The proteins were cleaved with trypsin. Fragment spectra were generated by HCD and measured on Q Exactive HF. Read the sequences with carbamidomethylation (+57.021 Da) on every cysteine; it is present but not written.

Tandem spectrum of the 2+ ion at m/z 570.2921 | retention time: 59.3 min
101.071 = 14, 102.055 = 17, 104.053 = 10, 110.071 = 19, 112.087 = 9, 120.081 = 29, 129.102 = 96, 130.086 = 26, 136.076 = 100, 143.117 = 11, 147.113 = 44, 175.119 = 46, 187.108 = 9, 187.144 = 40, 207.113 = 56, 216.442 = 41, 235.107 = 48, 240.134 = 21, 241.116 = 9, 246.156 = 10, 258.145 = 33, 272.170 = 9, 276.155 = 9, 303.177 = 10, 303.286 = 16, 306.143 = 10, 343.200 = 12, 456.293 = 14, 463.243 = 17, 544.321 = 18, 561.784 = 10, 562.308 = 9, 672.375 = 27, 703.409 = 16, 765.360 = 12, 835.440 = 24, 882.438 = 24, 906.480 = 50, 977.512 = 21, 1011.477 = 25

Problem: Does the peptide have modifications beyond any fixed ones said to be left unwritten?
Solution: No, nothing to report.

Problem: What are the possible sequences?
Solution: KEGMTAFVEK [0.99]

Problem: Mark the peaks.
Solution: imm. E at 102.055; imm. M at 104.053; imm. F at 120.081; y1-H2O+ at 129.102; y1-NH3+ at 130.086; y1+ at 147.113; b2-H2O+ at 240.134; b2-NH3+ at 241.116; b2+ at 258.145; y2+ at 276.155; p-NH3++ at 561.784; b7+ at 765.360; y8+ at 882.438; y9+ at 1011.477

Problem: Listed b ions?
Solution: b2 and b7.

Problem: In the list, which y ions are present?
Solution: y1, y2, y8 and y9.

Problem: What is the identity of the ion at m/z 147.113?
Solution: The peak at m/z 147.113 is assigned to y1+, which represents the last residue (K), charge 1+.

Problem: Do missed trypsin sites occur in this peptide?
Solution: Total missed: 1 (after K1).